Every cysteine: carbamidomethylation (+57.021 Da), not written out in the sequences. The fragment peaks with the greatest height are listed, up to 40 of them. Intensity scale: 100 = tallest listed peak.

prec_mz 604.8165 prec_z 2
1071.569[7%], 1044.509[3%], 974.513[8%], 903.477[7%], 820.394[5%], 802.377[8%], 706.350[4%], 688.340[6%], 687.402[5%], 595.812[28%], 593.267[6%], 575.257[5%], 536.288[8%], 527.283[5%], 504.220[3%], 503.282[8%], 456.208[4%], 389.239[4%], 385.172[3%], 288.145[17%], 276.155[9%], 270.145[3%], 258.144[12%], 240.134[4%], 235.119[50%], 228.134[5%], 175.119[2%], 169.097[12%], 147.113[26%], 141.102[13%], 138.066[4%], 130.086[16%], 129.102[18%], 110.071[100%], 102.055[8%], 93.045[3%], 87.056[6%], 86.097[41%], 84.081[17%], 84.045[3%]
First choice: HPATDAINLEK (0.99)
Modifications: none; Elemental formula: C52H85N15O18; Calculated mass: 1207.6197 Da; Error: -1.0 ppm; Protein match: Glutathione reductase (gor, B6EP79); Organism: Aliivibrio salmonicida; Stretches of unproven order: T4-D5
Annotated peaks: 110.071 H immonium | 235.119 b2 | 86.097 L/I immonium | 595.812 precursor-H2O²⁺ | 147.113 y1 | 129.102 y1-H2O | 84.081 K-NH3 immonium | 288.145 b3-H2O | 130.086 y1-NH3 | 141.102 int PA-CO | 169.097 int PA | 258.144 y2-H2O | 276.155 y2 | 503.282 y4 | 974.513 y9 | 536.288 y10²⁺ | 802.377 b8-H2O | 102.055 E immonium | 1071.569 y10 | 903.477 y8 | 87.056 N immonium | 593.267 b6 | 688.340 b7-H2O | 527.283 y10-H2O²⁺ | 820.394 b8 | 687.402 y6 | 575.257 b6-H2O | 228.134 int IN | 389.239 y3 | 456.208 int PATDA | 706.350 b7 | 385.172 int PATD | 84.045 E-H2O immonium | 504.220 b5-H2O | 270.145 int PAT | 1044.509 b10-H2O

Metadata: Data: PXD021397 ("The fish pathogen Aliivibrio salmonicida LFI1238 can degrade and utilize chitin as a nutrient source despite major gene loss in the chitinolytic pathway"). The biological material was derived from Aliivibrio salmonicida LFI1238. Recorded for this sample: strain: LFI1238; medium: minimal medium with 1% beta-chitin as sole carbon source; time: mid-exponential phase. The proteins were cleaved with trypsin. Instrument: Q Exactive (fragmentation by HCD).